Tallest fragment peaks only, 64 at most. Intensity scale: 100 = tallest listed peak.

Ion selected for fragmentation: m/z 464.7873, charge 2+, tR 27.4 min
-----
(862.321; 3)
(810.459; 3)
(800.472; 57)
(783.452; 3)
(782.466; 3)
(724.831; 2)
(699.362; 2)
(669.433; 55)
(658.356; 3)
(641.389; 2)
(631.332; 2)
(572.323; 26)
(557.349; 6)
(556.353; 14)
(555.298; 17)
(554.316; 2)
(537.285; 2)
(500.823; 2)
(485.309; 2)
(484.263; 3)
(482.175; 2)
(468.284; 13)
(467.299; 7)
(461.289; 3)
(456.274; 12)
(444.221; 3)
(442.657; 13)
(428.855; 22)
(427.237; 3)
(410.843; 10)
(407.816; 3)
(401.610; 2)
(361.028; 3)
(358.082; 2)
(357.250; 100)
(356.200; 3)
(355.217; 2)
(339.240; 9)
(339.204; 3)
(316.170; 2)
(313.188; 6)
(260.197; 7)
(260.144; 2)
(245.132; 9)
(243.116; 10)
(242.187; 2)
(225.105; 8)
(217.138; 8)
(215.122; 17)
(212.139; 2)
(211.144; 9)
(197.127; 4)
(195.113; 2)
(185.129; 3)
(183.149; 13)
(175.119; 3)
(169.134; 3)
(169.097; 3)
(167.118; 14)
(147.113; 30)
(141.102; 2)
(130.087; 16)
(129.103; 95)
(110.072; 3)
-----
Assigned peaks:
147.113 → y1 +K
260.197 → y2 +L
357.250 → y3 +P
485.309 → y4 +Q
556.353 → y5 +A
669.433 → y6 +L
800.472 → y7 +M
260.144 → b2 +KM
572.323 → b5 +LAQ
782.466 → b7 +PL
129.103 → y1-H2O
130.087 → y1-NH3
242.187 → y2-H2O
339.240 → y3-H2O
467.299 → y4-H2O
468.284 → y4-NH3
783.452 → y7-NH3
243.116 → b2-NH3
355.217 → b3-H2O
356.200 → b3-NH3
427.237 → b4-NH3
554.316 → b5-H2O
555.298 → b5-NH3
456.274 → precursor-NH3 2+
183.149 → internal-PL-CO
185.129 → internal-LA
211.144 → internal-PL
217.138 → internal-ML-CO
245.132 → internal-ML
313.188 → internal-LAQ
316.170 → internal-MLA
339.204 → internal-QPL
Hits:
- KMLAQPLK	very strong, 99%
Monoisotopic mass: 927.5576 Da; Share of listed intensity explained: 78%; Bond coverage: 7 of 7; Protein match: Serine hydroxymethyltransferase, cytosolic (SHMT1, P34896); Organism: Homo sapiens; Residues the ladder does not order: none

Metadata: Material from Homo sapiens was analysed. Precursors were fragmented using HCD.